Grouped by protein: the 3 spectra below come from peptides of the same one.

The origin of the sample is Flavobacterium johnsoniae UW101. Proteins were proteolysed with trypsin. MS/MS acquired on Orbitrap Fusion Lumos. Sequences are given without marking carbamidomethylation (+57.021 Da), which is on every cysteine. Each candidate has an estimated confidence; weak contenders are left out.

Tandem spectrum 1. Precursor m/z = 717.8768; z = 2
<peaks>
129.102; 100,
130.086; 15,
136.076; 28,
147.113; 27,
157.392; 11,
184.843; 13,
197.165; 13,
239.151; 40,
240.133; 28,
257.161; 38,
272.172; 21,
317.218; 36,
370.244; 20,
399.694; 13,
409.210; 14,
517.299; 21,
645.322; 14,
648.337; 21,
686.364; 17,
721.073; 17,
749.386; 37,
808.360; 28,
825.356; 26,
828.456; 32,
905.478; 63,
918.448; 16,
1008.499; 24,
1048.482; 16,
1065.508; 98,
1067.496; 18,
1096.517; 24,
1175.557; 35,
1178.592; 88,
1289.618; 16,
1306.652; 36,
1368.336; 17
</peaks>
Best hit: KQICGVTMAEGLK
Conf.: firm
Fragment ions:
129.102,y1-H2O
130.086,y1-NH3
147.113,y1
239.151,b2-H2O
240.133,b2-NH3
257.161,b2
317.218,y3
370.244,b3
517.299,y5
645.322,y12-NH3^2+
648.337,y6
686.364,b6
749.386,y7
905.478,y9
918.448,b8
1048.482,y10-NH3
1065.508,y10
1175.557,b11
1178.592,y11
1289.618,y12-NH3
1306.652,y12

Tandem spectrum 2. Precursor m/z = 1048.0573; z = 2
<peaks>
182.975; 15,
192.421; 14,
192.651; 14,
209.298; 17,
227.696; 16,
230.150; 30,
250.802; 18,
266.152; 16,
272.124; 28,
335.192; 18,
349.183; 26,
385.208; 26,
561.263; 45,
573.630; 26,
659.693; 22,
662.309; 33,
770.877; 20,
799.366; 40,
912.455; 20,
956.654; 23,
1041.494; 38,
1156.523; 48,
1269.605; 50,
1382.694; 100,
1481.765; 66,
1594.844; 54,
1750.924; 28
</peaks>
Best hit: TKDGVIVLIDEIHTPDSSR
Conf.: firm
Fragment ions:
230.150,b2
272.124,DGV internal
349.183,y3
385.208,DGVI internal
561.263,y5
662.309,y6
799.366,y7
912.455,y8
1041.494,y9
1156.523,y10
1269.605,y11
1382.694,y12
1481.765,y13
1594.844,y14
1750.924,y16

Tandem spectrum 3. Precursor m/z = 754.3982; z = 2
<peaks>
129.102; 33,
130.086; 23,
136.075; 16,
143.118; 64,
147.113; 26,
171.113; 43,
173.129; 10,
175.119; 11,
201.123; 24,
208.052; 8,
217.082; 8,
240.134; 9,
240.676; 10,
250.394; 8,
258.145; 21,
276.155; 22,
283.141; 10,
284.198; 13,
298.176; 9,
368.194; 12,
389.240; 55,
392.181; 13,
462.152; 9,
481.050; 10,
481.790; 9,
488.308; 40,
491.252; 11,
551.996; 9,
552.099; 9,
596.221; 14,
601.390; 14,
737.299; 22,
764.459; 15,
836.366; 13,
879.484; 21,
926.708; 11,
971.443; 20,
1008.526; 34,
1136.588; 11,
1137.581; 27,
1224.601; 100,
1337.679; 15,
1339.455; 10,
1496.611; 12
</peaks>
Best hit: GIISEEDYLVLEK
Conf.: firm
Fragment ions:
129.102,y1-H2O
130.086,y1-NH3
136.075,Y immonium
143.118,a2
147.113,y1
171.113,b2
173.129,IS-CO internal
201.123,IS internal
217.082,SE internal
258.145,y2-H2O
276.155,y2
284.198,b3
389.240,y3
392.181,DYL internal
488.308,y4
491.252,DYLV internal
601.390,y5
764.459,y6
879.484,y7
1008.526,y8
1224.601,y10
1337.679,y11

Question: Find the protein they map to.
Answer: Phosphoribosylaminoimidazole-succinocarboxamide synthase (purC, A5FGB9).

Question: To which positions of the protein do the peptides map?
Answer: KQICGVTMAEGLK (119-131), GIISEEDYLVLEK (165-177), TKDGVIVLIDEIHTPDSSR (207-225).

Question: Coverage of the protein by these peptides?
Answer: The peptides include 45 of the 317 residues of the protein (14%).